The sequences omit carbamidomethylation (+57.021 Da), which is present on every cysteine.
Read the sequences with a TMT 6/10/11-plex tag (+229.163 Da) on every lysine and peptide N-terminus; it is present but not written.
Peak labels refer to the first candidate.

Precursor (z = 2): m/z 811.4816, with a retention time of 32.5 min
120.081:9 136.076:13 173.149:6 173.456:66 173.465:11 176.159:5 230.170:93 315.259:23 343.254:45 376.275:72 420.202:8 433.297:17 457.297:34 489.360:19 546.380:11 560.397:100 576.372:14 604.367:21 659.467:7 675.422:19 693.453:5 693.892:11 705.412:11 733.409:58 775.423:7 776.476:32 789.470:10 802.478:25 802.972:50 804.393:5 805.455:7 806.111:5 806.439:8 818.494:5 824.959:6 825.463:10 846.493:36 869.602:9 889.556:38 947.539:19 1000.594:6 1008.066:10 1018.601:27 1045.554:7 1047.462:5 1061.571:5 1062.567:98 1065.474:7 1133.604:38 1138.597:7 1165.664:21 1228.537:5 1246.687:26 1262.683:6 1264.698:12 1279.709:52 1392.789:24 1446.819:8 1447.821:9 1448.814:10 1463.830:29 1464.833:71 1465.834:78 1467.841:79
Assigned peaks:
  560.397 y3
  1062.567 b7
  230.170 intact tag
  376.275 y1
  733.409 b4
  1279.709 y9
  802.972 precursor-NH3 2+
  343.254 b1
  889.556 y6
  1133.604 b8
  846.493 b5
  457.297 b2
  776.476 y5
  1018.601 y7
  1246.687 b9
  802.478 precursor-H2O 2+
  315.259 a1
  1165.664 y8
  604.367 b3
  675.422 y4
  489.360 y2
  947.539 b6
  576.372 a3
  705.412 a4
  120.081 imm F
  1000.594 y7-H2O
  1262.683 y9-NH3
  818.494 a5
Proposed peptides:
1. LNFELTDALK | 99%
Theoretical neutral mass: 1620.9493 Da | Mass error: -0.4 ppm | Explained intensity: 63% | Source protein: Carnitine O-palmitoyltransferase 2, mitochondrial (CPT2, P23786) | Residues: 415-424

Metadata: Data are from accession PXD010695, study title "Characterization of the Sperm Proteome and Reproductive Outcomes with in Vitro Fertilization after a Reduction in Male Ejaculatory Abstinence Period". The sample was taken from Homo sapiens. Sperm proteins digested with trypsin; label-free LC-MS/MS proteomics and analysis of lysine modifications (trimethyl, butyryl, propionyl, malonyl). Conditions of this sample: material: sperm from semen; clinical group: normal. Proteins were subjected to digestion with trypsin. These are HCD spectra acquired on Orbitrap Fusion.